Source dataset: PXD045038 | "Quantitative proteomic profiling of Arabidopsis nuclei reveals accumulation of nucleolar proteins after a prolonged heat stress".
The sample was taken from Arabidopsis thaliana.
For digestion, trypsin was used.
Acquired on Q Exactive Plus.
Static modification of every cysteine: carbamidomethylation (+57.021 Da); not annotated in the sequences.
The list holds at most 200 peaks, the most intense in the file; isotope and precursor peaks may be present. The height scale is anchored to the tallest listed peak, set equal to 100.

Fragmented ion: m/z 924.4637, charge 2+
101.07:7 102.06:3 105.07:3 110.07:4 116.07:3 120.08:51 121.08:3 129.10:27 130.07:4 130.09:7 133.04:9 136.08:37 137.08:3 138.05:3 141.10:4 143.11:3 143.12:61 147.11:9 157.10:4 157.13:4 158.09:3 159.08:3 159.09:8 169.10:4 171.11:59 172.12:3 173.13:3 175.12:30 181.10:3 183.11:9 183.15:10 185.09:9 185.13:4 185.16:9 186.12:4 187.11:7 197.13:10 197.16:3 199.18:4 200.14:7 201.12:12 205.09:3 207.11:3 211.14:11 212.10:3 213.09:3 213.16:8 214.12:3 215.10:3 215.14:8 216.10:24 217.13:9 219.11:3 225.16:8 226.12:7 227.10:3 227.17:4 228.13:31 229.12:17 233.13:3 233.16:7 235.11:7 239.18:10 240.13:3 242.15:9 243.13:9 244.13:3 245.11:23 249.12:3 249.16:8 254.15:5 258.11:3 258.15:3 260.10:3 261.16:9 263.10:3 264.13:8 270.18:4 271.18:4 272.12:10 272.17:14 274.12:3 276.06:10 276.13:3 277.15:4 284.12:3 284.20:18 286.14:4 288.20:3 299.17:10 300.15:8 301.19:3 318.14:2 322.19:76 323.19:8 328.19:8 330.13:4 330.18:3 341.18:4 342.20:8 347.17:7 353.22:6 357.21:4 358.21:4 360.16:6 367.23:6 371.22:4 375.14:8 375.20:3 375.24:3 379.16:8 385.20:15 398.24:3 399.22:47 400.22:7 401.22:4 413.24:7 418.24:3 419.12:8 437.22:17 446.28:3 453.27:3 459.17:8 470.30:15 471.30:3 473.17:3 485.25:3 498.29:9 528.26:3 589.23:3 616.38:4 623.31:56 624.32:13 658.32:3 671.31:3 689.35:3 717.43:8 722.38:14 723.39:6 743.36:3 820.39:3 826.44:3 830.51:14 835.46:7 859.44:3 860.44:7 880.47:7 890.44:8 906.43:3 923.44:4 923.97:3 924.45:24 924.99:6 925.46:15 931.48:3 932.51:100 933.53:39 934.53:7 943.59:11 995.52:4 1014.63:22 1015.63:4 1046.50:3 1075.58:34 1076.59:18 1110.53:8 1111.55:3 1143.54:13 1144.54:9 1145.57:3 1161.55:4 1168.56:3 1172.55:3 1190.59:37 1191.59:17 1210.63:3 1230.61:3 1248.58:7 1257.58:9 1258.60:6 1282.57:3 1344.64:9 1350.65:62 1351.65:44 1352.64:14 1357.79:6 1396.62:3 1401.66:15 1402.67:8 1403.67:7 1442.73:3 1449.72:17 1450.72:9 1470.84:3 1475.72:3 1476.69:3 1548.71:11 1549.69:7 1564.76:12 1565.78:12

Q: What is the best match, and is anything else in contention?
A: GILDVCDE[Methyl]PLVSVDFR [strong]

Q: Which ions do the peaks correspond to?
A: y8 932.51 | y2 322.19 | y11 1350.65 | a2 143.12 | b2 171.11 | y5 623.31 | imm(F) 120.08 | b4 399.22 | y11 isotope 1351.65 | y10 1190.59 | y9 1075.58 | y1 175.12 | b3 284.20 | internal LD 229.12 | y12 1449.72 | y3 437.22 | y10 isotope 1191.59 | a5 470.30 | y6 722.38 | y5 isotope 624.32 | y13 1564.76 | internal LD-CO 201.12 | internal PL 211.14 | internal CD 276.06 | internal PL-CO 183.15 | b5 498.29 | imm(C(cam)) 133.04 | y12 isotope 1450.72 | internal LV-CO 185.16 | internal LV 213.16 | internal ILD 342.20 | y2 isotope 323.19 | internal LDV 328.19 | internal VS 187.11 | b4 isotope 400.22 | y7 835.46 | internal DF-CO 235.11 | internal IL-CO 199.18 | internal IL 227.17 | internal VS-H2O 169.10 | internal DV 215.10 | internal E[Methyl]PLV 453.27 | imm(F) isotope 121.08 | internal DF 263.10 | y1-NH3 158.09 | b6 658.32 | b2 isotope 172.12 | internal VC 260.10 | a5 isotope 471.30

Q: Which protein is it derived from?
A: Glyceraldehyde-3-phosphate dehydrogenase GAPA1, chloroplastic (GAPA1, P25856), residues 332 to 347; it is shared, with other genes numbering 5.

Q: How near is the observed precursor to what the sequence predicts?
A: Calculated m/z: 924.4640; error: -0.4 ppm.

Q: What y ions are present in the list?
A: y1, y2, y3, y5, y6, y7, y8, y9, y10, y11, y12 and y13.

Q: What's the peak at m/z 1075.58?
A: m/z 1075.58 = y9; the last 9 residues (EPLVSVDFR), charge 1+.